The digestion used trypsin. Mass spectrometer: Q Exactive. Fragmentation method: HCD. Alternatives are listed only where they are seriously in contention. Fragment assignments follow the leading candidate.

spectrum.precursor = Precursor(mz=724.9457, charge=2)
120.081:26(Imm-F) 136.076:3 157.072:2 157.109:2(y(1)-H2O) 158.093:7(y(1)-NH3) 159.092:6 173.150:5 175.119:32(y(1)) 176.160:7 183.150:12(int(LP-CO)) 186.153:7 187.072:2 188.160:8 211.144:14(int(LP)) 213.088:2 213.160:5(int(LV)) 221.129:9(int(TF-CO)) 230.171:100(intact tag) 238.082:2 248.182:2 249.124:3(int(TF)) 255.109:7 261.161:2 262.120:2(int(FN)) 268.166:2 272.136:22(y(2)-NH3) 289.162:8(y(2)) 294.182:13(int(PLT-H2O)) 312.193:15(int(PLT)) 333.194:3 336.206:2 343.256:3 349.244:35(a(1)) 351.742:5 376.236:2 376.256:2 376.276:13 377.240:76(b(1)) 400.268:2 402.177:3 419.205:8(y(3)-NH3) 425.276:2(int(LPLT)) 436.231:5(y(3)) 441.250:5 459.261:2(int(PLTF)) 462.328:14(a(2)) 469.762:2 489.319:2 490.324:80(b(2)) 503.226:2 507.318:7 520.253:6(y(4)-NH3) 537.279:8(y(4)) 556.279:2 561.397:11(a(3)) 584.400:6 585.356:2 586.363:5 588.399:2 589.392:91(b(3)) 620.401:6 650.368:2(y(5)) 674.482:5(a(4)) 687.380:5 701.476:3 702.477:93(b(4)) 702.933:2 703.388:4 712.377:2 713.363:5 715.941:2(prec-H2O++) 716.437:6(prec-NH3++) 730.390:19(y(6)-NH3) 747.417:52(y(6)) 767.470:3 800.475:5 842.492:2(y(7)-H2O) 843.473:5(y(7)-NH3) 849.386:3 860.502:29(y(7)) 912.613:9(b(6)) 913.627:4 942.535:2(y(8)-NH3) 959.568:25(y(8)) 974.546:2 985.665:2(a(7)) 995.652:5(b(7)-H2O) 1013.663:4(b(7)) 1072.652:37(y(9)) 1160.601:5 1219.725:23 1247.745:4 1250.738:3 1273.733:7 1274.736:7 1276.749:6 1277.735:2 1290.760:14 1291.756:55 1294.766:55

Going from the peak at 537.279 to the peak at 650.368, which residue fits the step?
The difference is 113.089, which corresponds to leucine or isoleucine (L/I), residue mass 113.084.

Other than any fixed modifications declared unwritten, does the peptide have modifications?
Yes. Present: a TMT 6/10/11-plex tag on the N-terminus.

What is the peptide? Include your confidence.
[+229.1629]-FLVLPLTFNR
Match probability: 0.99

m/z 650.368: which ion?
m/z 650.368 is identified as y(5), representing the last 5 residues (LTFNR), charge 1+.

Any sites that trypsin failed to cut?
The peptide contains none.

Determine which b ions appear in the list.
b1, b2, b3, b4, b6 and b7.